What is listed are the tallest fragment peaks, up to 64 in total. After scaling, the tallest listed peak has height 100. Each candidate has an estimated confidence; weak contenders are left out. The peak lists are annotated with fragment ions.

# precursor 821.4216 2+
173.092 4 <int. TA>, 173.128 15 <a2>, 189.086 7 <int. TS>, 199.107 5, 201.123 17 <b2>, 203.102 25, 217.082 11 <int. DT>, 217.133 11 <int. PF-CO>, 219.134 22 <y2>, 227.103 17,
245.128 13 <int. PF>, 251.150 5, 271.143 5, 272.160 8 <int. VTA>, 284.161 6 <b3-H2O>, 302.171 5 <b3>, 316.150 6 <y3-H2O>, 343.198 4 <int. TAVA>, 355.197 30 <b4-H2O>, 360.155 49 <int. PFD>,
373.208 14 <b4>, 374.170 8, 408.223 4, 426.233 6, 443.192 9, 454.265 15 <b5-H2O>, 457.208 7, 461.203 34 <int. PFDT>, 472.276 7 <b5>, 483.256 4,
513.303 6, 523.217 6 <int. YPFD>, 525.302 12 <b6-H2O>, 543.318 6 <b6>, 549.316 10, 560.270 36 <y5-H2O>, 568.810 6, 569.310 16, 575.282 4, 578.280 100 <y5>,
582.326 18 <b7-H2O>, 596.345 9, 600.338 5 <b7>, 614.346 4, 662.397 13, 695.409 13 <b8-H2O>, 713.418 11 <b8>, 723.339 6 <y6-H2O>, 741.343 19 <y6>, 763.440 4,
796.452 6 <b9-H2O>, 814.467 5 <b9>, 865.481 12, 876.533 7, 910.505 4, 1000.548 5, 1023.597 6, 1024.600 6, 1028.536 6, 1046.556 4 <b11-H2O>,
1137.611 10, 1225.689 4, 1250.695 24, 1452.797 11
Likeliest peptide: TVTAVAGLTSYPFDTV
Estimated confidence: 99%
Other possibilities: n/a
Modified residues: none; Chemical formula: C75H116N16O25; Theoretical neutral mass: 1640.8298 Da; Precursor mass error: -0.7 ppm; Share of listed intensity explained: 67%; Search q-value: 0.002; Protein match: ADP/ATP translocase 2 (SLC25A5, P05141); Protein positions: 219-234; Observed mass: 1640.829 Da; Order not fixed by the main ion series: T1-V2, P12-D14, T15-V16

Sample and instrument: Biological source: Homo sapiens. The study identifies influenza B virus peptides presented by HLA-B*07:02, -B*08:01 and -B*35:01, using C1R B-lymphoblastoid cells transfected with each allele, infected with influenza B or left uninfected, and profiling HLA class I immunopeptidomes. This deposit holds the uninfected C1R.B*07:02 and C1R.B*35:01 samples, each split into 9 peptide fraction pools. Sample conditions: strain: C1R.B*07:02; material: B-lymphoblastoid cells; genotype: transfected with HLA-B*07:02; treatment: uninfected; extract: HLA class I peptides immunopurified with W6/32 antibody; fraction: pool 1. The peptides were analyzed without enzymatic digestion. Spectra were acquired on Q Exactive.